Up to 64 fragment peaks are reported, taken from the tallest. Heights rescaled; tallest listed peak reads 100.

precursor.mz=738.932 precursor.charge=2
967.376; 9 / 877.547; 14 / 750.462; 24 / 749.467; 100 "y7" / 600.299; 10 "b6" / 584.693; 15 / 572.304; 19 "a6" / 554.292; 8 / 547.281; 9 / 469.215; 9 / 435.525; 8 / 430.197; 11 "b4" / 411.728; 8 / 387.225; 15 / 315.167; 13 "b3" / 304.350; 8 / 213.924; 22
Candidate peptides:
1) K(lac)GGDGIKPPPIIGR (40%)
Precursor neutral mass: 1475.849 Da

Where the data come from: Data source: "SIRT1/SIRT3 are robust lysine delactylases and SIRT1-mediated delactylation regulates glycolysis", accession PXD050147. Sample source (organism): Homo sapiens. Experimental condition: strain: HepG2; material: cells; health: hepatoblastoma; genotype: SIRT1 knockout; extract: lysine lactylation peptide enrichment (pan anti-Kla). The proteins underwent trypsin digestion. Instrument: Q Exactive HF; fragmentation: HCD.